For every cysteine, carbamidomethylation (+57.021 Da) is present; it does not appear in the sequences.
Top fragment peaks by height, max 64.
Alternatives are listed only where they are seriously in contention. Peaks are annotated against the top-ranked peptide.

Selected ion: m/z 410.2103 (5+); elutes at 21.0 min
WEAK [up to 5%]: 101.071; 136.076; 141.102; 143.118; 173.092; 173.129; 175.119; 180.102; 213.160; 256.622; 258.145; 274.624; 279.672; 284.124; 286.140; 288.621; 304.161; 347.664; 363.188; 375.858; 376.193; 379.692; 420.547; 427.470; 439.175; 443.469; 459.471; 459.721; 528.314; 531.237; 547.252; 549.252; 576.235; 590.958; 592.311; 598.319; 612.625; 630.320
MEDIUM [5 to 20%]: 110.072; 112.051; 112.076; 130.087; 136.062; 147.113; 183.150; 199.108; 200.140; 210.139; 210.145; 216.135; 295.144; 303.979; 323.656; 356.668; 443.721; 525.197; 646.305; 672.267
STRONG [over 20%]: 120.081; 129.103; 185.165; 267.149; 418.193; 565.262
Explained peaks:
- Q immonium, 101.071
- H immonium, 110.072
- y1-H2O, 129.103
- y1-NH3, 130.087
- y1, 147.113
- y3-H2O++, 173.092
- a2, 185.165
- b2, 213.160
- y2-H2O, 258.145
- y6++, 323.656
- y3, 363.188
- y11+++, 420.547
- y5-H2O, 531.237
- y5, 549.252
- y11-CH4SO++, 598.319
- y11++, 630.320
- y6, 646.305
Assignment: VLPGM(ox)HHPIQM(ox)KPADSEK
How sure: 90%
Modified residues: oxidation on M5 and oxidation on M11; Calculated mass: 2046.0027 Da; Mass error: +6.1 ppm; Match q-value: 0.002; Protein: CUGBP Elav-like family member 1 (Celf1, P28659); Location: 84-101; Neutral mass: 2046.015 Da

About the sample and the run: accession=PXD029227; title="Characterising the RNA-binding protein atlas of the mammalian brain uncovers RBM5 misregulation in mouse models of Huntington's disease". The origin of the sample is Mus musculus. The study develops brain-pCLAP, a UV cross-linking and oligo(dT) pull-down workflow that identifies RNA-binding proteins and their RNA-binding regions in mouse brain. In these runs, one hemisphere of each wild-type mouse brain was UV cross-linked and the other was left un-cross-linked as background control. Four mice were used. The sample: material: brain hemisphere dissociated cells; genotype: wild type (R6/2 littermate); treatment: UV cross-linked (254 nm); extract: oligo(dT) pull-down of RNA-bound peptides; method: Q Exactive HF, C18 nanoLC, DDA. Proteolytic enzyme: trypsin. Fragmented by HCD.